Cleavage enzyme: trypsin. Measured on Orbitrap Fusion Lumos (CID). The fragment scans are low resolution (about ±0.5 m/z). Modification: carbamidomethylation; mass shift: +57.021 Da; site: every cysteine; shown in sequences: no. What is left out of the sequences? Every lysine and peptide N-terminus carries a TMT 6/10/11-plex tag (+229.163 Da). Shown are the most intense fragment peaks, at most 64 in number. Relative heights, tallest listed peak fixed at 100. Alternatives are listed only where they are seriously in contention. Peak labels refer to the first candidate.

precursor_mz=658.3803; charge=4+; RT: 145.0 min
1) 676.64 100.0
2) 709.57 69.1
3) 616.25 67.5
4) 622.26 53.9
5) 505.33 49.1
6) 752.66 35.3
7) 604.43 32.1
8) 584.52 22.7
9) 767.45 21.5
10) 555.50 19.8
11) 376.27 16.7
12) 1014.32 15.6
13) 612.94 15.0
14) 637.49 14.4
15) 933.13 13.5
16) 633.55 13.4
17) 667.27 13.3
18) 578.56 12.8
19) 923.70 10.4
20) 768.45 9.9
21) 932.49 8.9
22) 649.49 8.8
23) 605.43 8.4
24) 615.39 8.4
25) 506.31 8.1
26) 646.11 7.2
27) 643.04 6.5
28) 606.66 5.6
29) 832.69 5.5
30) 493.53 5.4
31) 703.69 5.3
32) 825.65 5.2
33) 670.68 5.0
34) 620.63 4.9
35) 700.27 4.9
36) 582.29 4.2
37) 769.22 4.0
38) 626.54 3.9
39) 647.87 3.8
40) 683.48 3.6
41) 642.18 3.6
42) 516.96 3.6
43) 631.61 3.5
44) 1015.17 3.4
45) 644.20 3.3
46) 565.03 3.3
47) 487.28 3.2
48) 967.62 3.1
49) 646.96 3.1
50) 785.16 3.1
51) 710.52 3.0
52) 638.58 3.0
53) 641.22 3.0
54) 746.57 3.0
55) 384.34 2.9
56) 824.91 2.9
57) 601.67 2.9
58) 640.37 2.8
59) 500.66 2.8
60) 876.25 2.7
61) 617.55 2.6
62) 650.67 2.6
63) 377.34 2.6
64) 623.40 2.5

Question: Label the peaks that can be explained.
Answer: {"376.27": "y1+", "505.33": "y2+", "604.43": "y3+", "767.45": "y4+", "967.62": "y6+", "683.48": "y10++", "633.55": "b7++", "555.50": "b11+++", "584.52": "b12+++", "932.49": "b13++", "622.26": "b13+++", "1014.32": "b14++", "676.64": "b14+++", "709.57": "b15+++", "923.70": "b13-H2O++", "377.34": "y1+ M+1", "506.31": "y2+ M+1", "605.43": "y3+ M+1", "768.45": "y4+ M+1"}

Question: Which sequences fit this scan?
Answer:
#1 ILSVEKHPDADSLYVEK - 0.99

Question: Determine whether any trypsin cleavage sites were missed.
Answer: Total missed: 1 (after K6).

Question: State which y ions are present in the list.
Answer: y1, y2, y3, y4, y6 and y10.